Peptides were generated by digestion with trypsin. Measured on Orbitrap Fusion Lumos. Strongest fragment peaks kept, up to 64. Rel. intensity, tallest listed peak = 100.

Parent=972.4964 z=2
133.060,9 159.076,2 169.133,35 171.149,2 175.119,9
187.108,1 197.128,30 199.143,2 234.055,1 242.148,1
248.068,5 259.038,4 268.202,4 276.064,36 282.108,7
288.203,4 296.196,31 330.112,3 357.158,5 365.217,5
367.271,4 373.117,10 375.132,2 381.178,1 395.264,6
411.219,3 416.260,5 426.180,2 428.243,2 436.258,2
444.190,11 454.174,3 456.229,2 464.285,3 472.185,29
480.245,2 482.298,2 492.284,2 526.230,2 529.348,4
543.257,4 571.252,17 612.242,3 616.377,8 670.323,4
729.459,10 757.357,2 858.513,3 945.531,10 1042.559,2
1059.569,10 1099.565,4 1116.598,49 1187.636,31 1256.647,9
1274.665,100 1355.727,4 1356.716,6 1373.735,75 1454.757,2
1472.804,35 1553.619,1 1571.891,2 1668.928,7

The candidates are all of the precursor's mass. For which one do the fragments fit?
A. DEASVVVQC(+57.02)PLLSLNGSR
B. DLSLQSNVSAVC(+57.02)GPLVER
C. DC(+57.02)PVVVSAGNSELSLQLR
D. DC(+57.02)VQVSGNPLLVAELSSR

Answer: C
Match counts for b and y ions: 2 for A, 1 for B, 20 for C and 4 for D.

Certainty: 99%
Peak identities:
y1 +R: 175.12
y2 +L: 288.20
y3 +Q: 416.26
y4 +L: 529.35
y5 +S: 616.38
y6 +L: 729.46
y8 +SE: 945.53
y9 +N: 1059.57
y10 +G: 1116.60
y11 +A: 1187.64
y12 +S: 1274.67
y13 +V: 1373.74
y14 +V: 1472.80
y16 +PV: 1668.93
b2 +DC(+57.02): 276.06
b3 +P: 373.12
b4 +V: 472.19
b5 +V: 571.25
b6 +V: 670.32
b7 +S: 757.36
y9-NH3: 1042.56
y10-NH3: 1099.57
y12-H2O: 1256.65
y13-H2O: 1355.73
y13-NH3: 1356.72
b4-H2O: 454.17
a2: 248.07
a4: 444.19
a5: 543.26
SA internal: 159.08
PV-CO internal: 169.13
VV-CO internal: 171.15
VS internal: 187.11
PV internal: 197.13
VV internal: 199.14
LQ internal: 242.15
PVV internal: 296.20
C(+57.02)PV internal: 357.16
PVVV internal: 395.26
C(+57.02)PVV internal: 456.23
PVVVS internal: 482.30